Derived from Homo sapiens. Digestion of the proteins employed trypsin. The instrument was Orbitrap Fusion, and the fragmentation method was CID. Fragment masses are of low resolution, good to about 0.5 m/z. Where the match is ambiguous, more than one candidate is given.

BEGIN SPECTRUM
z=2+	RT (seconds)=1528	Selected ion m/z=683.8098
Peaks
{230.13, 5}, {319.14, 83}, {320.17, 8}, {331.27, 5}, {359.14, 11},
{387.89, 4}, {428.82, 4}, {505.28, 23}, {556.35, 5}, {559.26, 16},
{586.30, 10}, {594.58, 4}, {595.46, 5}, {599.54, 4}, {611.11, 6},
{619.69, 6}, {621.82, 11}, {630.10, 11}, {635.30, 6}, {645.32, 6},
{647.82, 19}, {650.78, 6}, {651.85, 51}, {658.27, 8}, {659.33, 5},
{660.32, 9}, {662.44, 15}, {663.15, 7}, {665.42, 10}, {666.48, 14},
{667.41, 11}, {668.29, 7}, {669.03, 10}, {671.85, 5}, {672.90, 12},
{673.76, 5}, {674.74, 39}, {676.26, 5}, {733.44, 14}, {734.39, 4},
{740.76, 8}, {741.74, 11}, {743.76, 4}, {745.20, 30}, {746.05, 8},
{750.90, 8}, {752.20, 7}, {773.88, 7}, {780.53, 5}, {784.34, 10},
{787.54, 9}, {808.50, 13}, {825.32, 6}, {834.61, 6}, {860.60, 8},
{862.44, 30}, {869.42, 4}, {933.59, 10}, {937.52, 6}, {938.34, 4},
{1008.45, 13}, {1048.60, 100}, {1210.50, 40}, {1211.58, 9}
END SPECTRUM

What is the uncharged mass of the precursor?
1365.605 Da, obtained as 2 × (m/z − 1.00728).

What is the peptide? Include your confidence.
(tmt)-EAECAEADSGR
Probability: 0.99

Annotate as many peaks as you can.
319.14 y(3)+, 505.28 y(5)+, 808.50 y(8)+, 937.52 y(9)+, 1008.45 y(10)+, 359.14 b(1)+, 559.26 b(3)+, 662.44 b(4)+, 733.44 b(5)+, 862.44 b(6)+, 933.59 b(7)+, 1048.60 b(8)+, 331.27 a(1)+, 674.74 prec-H2O++, 734.39 b(5)+ iso1, 938.34 y(9)+ iso1

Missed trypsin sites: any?
No.

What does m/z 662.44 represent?
Assignment for m/z 662.44: b(4)+, i.e. the first 4 residues (EAEC), charge 1+.